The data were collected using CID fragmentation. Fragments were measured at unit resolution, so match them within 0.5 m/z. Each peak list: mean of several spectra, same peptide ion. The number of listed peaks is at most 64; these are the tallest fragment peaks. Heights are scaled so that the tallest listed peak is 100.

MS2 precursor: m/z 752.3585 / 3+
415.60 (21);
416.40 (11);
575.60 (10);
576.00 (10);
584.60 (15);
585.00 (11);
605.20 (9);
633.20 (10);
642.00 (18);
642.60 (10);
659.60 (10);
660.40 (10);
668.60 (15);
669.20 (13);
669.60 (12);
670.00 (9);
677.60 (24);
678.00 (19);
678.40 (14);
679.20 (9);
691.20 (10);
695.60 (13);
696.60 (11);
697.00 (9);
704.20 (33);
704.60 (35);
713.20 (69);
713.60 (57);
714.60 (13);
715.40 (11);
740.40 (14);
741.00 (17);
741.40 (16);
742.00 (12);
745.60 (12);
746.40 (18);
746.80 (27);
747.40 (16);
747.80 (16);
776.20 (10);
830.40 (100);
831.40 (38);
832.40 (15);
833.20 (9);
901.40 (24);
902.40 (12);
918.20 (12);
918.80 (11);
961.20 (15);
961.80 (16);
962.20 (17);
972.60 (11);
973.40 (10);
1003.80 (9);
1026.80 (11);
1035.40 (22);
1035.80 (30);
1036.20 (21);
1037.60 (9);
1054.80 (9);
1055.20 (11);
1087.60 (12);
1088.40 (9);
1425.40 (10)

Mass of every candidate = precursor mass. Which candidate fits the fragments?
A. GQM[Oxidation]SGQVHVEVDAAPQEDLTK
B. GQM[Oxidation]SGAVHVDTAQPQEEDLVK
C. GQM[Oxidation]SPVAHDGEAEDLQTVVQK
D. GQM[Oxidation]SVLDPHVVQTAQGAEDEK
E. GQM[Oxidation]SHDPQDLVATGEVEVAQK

Answer: A, GQM[Oxidation]SGQVHVEVDAAPQEDLTK.

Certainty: very strong, 99%
Ion assignments: 585.00 b(11)^2 or y(11)-H2O^2, 605.20 y(5) or b(6), 642.60 b(12)^2, 678.00 b(13)^2, 704.20 b(7), 713.20 b(14)^2, 746.40 precursor-H2O^3, 830.40 y(7), 831.40 y(7) M+1, 901.40 y(8), 902.40 y(8) M+1, 918.80 y(17)^2, 962.20 y(18)^2, 972.60 y(9), 1035.80 y(19)^2, 1055.20 b(20)^2, 1087.60 y(10), 1088.40 y(10) M+1